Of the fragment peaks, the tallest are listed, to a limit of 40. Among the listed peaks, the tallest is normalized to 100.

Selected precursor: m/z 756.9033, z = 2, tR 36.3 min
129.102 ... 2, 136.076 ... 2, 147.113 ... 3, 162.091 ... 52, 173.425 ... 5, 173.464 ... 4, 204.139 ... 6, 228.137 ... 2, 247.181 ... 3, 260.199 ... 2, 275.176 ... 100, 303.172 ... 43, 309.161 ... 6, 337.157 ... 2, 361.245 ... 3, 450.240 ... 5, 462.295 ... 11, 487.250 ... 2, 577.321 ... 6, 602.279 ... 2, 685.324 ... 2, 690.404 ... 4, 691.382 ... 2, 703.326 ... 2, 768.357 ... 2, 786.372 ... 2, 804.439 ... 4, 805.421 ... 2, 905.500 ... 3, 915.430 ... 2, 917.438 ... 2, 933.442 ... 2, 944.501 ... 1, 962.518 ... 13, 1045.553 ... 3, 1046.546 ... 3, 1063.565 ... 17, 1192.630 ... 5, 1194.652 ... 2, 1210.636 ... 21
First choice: (+26.02)-IYFTGTNLDTTIK
ID confidence: 80%
Next best: another sequence or form (20%)
Ion assignments:
mz,ion
147.113,y1
260.199,y2
361.245,y3
462.295,y4
577.321,y5
690.404,y6
804.439,y7
905.500,y8
962.518,y9
1063.565,y10
1210.636,y11
303.172,b2
450.240,b3
129.102,y1-H2O
944.501,y9-H2O
1045.553,y10-H2O
1046.546,y10-NH3
1192.630,y11-H2O
275.176,a2
228.137,NL internal
136.076,imm Y

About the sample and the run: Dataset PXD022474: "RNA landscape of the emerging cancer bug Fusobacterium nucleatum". The material is from Fusobacterium nucleatum subsp. nucleatum ATCC 23726. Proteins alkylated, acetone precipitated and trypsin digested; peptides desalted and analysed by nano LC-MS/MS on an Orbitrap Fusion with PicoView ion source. Sample conditions: strain: ATCC 23726. Digestion was done with trypsin. Recorded with HCD fragmentation (instrument: Orbitrap Fusion).